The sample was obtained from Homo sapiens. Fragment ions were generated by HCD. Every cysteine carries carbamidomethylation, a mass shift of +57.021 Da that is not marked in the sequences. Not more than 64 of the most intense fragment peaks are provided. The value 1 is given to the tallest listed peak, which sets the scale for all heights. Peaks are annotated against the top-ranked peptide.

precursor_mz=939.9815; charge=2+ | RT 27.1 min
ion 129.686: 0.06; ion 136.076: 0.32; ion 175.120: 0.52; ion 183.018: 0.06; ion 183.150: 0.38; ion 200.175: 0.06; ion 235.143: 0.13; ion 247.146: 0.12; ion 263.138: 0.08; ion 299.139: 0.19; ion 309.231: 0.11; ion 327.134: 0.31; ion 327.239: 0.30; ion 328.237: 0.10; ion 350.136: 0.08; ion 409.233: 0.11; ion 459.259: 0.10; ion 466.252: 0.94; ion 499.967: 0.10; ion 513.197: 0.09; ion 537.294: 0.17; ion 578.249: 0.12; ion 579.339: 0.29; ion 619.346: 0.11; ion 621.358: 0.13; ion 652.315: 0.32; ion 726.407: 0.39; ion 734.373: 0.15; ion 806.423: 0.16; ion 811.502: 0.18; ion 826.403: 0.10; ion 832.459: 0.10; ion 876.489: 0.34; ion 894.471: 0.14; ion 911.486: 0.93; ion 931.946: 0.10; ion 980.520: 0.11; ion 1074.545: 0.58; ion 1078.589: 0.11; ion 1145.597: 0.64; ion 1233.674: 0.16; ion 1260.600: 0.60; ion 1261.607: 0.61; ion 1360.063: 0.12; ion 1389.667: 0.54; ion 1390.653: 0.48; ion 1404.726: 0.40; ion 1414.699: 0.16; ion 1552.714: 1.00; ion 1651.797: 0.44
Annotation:
y_1 +R: 175.120
y_3 +PH: 409.233
y_4 +G: 466.252
y_5 +I: 579.339
y_6 +F: 726.407
y_8 +GQ: 911.486
y_9 +Y: 1074.545
y_10 +A: 1145.597
y_11 +N[Deamidated]: 1260.600
y_12 +E: 1389.667
y_13 +Y: 1552.714
y_14 +V: 1651.797
y_14^2: 826.403
b_3 +KVV: 327.239
b_5 +YE: 619.346
b_6 +N[Deamidated]: 734.373
y_8-17: 894.471
b_3-18: 309.231
a_2: 200.175
VY-28 internal: 235.143
VY internal: 263.138
N[Deamidated]AY internal: 350.136
Imm-Y: 136.076
y_11 M+1: 1261.607
Ranked matches:
#1 KVVYEN[Deamidated]AYGQFIGPHR, 99%
Theoretical neutral mass: 1877.9424 Da | Error: +3.2 ppm | Bonds covered: 12 of 15 | From protein: Thioredoxin reductase 1, cytoplasmic (TXNRD1, Q16881) | Residues: 274-289 | Organism: Homo sapiens | Residues the ladder does not order: K1-V2, G9-Q10, P14-H15